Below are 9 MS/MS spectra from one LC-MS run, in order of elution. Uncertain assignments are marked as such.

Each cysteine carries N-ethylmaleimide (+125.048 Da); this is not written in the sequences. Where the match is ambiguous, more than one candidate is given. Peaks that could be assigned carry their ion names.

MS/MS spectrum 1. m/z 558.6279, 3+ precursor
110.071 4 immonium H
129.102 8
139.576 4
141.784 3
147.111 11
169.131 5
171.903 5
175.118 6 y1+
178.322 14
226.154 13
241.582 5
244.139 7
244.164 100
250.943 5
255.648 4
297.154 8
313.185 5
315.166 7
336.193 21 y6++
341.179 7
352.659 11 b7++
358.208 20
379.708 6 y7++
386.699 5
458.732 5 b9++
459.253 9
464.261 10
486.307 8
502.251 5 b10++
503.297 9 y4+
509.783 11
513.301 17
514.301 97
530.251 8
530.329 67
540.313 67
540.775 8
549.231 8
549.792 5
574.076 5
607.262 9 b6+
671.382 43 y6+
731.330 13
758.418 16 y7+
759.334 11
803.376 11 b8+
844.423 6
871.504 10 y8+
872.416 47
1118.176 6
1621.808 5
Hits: {"SAHH[Oxidation]SAPVLSPATVQR": "less likely, 20%", "SAH[Oxidation]HSAPVLSPATVQR": "less likely, 20%", "none of these": "about even, 60%"}
Positional isomers that this scan does not fully resolve.

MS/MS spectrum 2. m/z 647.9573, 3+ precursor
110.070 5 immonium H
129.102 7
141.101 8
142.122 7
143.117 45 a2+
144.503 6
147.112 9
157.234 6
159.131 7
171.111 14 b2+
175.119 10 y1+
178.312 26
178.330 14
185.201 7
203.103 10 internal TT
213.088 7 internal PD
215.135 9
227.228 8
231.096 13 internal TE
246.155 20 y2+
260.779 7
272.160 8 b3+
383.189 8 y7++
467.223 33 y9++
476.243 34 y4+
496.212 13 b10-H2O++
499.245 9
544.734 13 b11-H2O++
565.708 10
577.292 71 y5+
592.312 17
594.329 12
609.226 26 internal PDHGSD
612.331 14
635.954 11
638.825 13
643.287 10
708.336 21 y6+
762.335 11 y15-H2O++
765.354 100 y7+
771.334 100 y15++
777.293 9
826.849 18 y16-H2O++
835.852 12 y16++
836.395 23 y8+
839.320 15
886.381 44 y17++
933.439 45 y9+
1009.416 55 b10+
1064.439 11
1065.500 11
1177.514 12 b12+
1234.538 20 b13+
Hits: {"GLTEPDHGSDPAGMTTEAR": "almost certain, 99%"}

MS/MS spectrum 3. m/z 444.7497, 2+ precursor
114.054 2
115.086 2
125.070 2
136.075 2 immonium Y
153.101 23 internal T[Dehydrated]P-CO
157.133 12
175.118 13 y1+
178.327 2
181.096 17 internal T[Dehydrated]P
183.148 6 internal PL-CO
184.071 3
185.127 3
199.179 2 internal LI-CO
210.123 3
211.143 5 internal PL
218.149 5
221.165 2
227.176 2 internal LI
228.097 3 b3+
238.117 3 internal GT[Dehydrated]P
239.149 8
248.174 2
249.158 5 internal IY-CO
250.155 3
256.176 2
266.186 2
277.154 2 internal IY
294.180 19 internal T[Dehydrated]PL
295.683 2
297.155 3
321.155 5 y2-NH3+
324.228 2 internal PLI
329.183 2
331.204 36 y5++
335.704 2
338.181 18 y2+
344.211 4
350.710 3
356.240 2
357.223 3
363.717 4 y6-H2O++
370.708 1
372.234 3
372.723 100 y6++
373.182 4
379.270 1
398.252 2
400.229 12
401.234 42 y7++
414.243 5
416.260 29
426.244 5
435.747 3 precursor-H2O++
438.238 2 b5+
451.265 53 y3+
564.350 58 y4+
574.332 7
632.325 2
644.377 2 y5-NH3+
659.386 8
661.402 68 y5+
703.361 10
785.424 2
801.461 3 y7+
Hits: {"SGT[Dehydrated]PLIYR": "highly likely, 90%"}

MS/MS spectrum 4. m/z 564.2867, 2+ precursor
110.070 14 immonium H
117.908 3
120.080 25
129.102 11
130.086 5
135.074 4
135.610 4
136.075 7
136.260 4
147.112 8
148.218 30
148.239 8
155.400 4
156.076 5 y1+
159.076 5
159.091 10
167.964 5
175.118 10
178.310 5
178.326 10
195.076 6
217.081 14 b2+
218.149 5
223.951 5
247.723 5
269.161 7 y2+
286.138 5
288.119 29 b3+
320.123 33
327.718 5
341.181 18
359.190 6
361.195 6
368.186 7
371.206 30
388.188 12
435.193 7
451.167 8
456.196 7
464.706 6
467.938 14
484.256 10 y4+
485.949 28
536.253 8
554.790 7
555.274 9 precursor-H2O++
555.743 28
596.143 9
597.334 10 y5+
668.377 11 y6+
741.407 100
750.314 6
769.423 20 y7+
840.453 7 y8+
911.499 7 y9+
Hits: {"TDAATALSQLH": "almost certain, 99%"}

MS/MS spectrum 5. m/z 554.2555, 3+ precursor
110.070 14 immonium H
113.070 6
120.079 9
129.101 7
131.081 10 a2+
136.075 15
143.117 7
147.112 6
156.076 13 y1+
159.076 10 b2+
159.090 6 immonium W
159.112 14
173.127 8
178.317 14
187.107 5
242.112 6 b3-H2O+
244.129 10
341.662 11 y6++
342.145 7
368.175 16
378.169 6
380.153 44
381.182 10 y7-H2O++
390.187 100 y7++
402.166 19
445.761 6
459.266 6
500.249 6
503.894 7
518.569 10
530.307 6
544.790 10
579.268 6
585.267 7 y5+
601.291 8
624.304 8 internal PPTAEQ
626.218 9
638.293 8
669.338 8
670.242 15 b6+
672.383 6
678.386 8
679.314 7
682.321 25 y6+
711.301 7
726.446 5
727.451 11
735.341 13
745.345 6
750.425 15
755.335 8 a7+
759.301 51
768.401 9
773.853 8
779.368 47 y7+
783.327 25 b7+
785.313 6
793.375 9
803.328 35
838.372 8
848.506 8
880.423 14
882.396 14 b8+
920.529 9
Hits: {"ASTAEWIVPPTAEQH with an aluminium ion in place of three protons (+23.958 Da) (unlocalised)": "highly likely, 90%"}

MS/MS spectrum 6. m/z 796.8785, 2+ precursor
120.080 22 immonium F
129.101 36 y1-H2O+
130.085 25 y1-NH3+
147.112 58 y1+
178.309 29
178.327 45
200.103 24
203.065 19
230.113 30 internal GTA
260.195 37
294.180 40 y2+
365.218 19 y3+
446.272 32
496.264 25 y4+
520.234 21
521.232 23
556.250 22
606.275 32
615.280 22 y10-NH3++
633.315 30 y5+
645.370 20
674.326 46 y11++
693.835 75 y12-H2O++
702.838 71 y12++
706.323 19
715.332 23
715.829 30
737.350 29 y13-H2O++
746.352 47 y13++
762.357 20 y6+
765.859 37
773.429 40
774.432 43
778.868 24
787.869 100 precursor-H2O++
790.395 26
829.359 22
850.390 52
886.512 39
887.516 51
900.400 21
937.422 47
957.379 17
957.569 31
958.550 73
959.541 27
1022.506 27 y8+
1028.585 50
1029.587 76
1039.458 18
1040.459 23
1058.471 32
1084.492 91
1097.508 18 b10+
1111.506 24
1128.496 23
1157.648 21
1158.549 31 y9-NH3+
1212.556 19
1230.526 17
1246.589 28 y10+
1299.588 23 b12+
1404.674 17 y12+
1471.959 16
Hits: {"TSGTAH[Oxidation]FLEHMAFK": "more likely than not, 75%", "none of these": "less likely, 25%"}

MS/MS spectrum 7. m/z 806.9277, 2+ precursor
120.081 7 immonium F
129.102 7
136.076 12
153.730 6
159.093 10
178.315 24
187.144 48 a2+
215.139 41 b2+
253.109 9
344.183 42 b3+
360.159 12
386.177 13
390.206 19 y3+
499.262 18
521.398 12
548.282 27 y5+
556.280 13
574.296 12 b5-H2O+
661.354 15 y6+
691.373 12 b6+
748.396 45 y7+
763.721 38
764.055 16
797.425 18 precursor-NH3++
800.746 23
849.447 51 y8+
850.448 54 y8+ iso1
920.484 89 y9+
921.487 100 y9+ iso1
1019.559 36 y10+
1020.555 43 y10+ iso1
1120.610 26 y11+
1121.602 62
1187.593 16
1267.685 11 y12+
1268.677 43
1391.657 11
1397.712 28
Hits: {"TLEFTVATSLASSQR picked at isotope +2": "almost certain, 99%"}

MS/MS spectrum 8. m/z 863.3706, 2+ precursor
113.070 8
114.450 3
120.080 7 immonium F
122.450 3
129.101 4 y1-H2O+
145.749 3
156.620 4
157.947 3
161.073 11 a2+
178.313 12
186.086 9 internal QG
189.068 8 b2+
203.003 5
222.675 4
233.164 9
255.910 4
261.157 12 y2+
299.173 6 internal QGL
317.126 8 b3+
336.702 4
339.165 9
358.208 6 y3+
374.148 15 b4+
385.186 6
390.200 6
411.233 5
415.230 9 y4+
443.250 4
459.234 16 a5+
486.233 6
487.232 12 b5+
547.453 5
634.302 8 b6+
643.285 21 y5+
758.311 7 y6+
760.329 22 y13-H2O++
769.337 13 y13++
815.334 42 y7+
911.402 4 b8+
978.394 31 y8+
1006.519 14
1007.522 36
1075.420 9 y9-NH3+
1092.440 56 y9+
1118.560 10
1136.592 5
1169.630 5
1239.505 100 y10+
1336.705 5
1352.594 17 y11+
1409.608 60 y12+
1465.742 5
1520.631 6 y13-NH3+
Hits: {"GMQGLFNYGDCGPNK": "almost certain, 99%"}

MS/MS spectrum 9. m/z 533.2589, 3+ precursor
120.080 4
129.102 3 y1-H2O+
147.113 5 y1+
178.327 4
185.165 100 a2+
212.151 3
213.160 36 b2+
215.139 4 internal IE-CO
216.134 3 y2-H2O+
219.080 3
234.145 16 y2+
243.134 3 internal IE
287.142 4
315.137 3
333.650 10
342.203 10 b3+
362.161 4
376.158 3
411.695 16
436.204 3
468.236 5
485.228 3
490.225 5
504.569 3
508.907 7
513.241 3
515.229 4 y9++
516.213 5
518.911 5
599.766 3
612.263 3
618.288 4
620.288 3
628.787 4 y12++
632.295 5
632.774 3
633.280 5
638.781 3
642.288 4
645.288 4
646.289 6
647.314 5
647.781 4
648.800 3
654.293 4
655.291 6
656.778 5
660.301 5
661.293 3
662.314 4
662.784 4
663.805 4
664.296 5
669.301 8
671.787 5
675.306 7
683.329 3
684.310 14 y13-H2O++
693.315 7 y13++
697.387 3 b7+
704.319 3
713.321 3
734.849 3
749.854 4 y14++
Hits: {"VIELGGQVLSLSDSK with an iron(III) ion in place of three protons (+52.911 Da) (unlocalised)": "highly likely, 90%"}

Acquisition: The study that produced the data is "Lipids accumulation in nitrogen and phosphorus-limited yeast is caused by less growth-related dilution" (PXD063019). Organisms in this study: Yarrowia lipolytica and Rhodotorula toruloides. Conditions of this sample: strain: IFO0880; material: cells; method: label-free data-dependent acquisition, Orbitrap Fusion Lumos. Protease for the digest: trypsin. Peptides were fragmented with HCD.